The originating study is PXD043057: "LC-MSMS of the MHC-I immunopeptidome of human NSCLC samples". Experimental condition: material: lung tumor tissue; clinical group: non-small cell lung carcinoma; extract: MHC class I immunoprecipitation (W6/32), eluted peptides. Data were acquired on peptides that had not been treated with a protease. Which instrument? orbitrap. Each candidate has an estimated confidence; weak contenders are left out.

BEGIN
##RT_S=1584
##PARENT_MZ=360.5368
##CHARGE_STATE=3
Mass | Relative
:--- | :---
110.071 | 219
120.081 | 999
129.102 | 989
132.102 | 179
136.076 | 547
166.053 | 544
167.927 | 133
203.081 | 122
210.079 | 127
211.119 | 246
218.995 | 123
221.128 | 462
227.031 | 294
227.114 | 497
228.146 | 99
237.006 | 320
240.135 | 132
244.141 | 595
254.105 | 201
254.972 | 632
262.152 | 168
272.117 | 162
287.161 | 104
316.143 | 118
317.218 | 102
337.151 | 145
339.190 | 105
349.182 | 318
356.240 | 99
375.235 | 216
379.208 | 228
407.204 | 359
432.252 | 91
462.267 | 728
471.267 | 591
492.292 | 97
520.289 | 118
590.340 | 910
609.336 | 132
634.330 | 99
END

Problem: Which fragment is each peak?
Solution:
ion	m/z
imm F	120.081
y4+	462.267
b4+	471.267
b2-NH3+	211.119
y3+	375.235
y1+	132.102
y5+	609.336
b2+	228.146
b3+	356.240

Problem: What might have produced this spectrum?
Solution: ARKDFSSRL - confident

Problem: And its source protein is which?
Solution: Mitochondrial tRNA methylthiotransferase CDK5RAP1 (CDK5RAP1, Q96SZ6), residues 51 to 59.

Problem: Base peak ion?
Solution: The signal at m/z 120.081 corresponds to imm F, namely the immonium ion of phenylalanine.

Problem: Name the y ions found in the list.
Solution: y1, y3, y4 and y5.